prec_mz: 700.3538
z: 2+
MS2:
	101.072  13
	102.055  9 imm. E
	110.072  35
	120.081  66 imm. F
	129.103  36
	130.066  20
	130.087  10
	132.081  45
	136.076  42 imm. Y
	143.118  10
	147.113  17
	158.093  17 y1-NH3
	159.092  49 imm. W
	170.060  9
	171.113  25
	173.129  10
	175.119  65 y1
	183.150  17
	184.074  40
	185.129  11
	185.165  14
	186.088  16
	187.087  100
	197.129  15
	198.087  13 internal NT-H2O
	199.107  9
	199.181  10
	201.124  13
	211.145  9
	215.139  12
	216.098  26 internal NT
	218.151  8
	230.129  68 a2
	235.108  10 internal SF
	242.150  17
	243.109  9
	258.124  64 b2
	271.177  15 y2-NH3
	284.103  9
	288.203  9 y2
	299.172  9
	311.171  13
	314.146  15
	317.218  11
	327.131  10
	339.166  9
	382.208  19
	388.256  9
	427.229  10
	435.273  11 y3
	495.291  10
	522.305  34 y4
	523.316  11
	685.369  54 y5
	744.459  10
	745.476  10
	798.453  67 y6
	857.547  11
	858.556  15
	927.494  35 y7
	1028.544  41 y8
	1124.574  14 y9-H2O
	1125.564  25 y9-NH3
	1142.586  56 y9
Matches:
1. AWNTELYSFLR [0.99]
Modified residues: none
Theoretical neutral mass: 1398.6932 Da
Protein match: E3 ubiquitin-protein ligase listerin (rkr-1, Q7S834)

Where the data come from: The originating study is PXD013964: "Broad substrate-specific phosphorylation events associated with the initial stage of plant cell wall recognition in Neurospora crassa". The sample under study is from Neurospora crassa. Recorded for this sample: strain: FGSC 2489; genotype: wild type; medium: Vogel's salts, pre-grown on 2% sucrose; treatment: D-galacturonic acid + L-rhamnose; dose: 1 mM each; time: 2 minute. Protease for the digest: trypsin. Mass spectrometer: Q Exactive.